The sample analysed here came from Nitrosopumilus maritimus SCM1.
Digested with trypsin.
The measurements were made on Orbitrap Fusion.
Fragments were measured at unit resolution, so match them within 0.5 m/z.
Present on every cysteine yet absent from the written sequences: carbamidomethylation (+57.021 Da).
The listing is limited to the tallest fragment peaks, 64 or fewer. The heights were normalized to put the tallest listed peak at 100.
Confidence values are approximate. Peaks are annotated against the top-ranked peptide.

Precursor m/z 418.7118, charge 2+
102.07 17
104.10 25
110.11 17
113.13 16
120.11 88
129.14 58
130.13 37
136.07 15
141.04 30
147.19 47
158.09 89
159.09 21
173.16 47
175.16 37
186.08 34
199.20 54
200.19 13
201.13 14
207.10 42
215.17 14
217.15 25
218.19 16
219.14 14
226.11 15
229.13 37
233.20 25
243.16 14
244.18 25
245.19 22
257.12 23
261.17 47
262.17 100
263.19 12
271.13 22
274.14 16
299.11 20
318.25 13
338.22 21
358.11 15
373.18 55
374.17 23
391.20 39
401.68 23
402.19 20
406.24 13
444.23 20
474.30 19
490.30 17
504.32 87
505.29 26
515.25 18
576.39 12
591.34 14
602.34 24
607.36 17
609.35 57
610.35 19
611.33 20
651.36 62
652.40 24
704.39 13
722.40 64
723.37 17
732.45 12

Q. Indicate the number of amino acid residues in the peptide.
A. Length: 7 residues.

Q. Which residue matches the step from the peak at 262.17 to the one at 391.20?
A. The gap is 129.03, which matches glutamate (E), residue mass 129.04.

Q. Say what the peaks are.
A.
  147.19 y1 +K
  262.17 y2 +D
  391.20 y3 +E
  504.32 y4 +L
  651.36 y5 +F
  722.40 y6 +A
  186.08 b2 +NA
  129.14 y1-H2O
  704.39 y6-H2O
  158.09 a2
  120.11 immonium F
  505.29 y4+i
  652.40 y5+i
  723.37 y6+i

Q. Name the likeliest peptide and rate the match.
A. NAFLEDK
Match confidence: high
Alternative assignments: nothing close

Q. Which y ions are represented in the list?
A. y1, y2, y3, y4, y5 and y6.

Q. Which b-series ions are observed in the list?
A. b2.